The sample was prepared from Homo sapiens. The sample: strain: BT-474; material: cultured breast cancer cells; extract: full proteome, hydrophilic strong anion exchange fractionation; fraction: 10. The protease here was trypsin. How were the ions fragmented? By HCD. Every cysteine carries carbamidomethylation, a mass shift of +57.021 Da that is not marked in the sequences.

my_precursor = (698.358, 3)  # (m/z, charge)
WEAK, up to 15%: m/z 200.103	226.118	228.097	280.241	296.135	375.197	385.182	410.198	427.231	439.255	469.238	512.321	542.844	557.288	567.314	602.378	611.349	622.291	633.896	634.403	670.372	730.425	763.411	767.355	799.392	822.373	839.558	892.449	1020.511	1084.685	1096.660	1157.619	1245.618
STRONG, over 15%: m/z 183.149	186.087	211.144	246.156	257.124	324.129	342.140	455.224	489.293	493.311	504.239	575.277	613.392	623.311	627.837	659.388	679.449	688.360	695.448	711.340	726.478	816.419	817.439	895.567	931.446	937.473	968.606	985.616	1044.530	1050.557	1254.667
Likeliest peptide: [Carbamyl]-PSNIGQAQPIIDQLAEEAR (99%)
Modified residues: carbamylation on the N-terminus | Formula: C88H145N27O32 | Calculated mass: 2092.0549 Da | Cleavages seen: 14 of 18 | Order not fixed by the main ion series: P1-S2, G5-A7, A18-R19
Peak annotations:
m/z 183.149: PI-28 internal
m/z 186.087: GQ internal
m/z 200.103: a2
m/z 211.144: PI internal
m/z 226.118: QP internal
m/z 228.097: b2
m/z 246.156: y2
m/z 257.124: GQA internal
m/z 324.129: b3-18
m/z 342.140: b3
m/z 375.197: y3
m/z 385.182: GQAQ internal
m/z 427.231: a4
m/z 439.255: PIID internal
m/z 455.224: b4
m/z 504.239: y4
m/z 567.314: PIIDQ internal
m/z 575.277: y5
m/z 622.291: b6-18
m/z 627.837: y11^2
m/z 688.360: y6
m/z 711.340: b7
m/z 799.392: y7-17
m/z 816.419: y7
m/z 822.373: b8-17
m/z 931.446: y8
m/z 1044.530: y9
m/z 1157.619: y10
m/z 1254.667: y11